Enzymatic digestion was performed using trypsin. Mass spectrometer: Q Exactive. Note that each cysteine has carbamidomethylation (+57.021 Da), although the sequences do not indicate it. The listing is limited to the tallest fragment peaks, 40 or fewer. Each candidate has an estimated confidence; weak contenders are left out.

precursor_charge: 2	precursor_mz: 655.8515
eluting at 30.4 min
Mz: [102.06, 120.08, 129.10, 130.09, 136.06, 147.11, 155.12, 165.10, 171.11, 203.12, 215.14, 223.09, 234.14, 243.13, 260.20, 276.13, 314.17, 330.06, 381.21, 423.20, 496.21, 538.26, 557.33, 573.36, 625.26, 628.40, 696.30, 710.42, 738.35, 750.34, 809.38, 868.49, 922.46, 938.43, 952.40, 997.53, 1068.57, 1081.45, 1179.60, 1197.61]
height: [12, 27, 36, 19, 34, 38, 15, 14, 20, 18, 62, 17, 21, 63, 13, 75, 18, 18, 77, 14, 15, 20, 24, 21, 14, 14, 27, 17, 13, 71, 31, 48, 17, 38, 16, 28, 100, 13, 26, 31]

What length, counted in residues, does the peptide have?
12 residues.

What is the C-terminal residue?
Lysine (K).

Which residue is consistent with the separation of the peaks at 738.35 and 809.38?
The residue mass of alanine (A) is 71.04, which matches the gap of 71.03.

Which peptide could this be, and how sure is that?
IEAEGTHAELLK, probability 99%

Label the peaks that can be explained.
102.06	imm. E
129.10	y1-18
130.09	y1-17
147.11	y1
215.14	a2
243.13	b2
260.20	y2
314.17	b3
573.36	y5
710.42	y6
738.35	b7
809.38	b8
868.49	y8
938.43	b9
997.53	y9
1068.57	y10
1179.60	y11-18
1197.61	y11